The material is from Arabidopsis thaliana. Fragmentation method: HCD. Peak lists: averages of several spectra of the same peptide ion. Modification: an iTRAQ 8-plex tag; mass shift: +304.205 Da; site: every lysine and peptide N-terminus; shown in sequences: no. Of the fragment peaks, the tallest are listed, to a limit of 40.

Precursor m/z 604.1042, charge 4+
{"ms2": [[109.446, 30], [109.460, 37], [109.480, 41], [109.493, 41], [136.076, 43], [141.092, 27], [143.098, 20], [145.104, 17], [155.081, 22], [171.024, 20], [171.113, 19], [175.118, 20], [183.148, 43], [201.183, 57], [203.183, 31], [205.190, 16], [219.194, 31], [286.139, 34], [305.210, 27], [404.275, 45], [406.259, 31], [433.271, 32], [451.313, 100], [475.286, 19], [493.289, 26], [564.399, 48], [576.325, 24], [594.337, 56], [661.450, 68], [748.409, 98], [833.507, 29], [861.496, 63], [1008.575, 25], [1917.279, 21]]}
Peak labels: 451.313 is y1 +K; 564.399 is y2 +L; 661.450 is y3 +P; 406.259 is b1 +T; 493.289 is b2 +S; 594.337 is b3 +T; 748.409 is b5 +PG; 861.496 is b6 +I; 1008.575 is b7 +F; 475.286 is b2-H2O; 576.325 is b3-H2O; 833.507 is a6; 155.081 is int. PG; 171.113 is int. GI; 286.139 is int. STP; 305.210 is whole tag
Ranking:
  TSTPGIFAIGDVAAFPLK [confident]
Elemental formula: C99[13C]14H181N25[15N]2O30; Explained intensity: 55%; Organism: Arabidopsis thaliana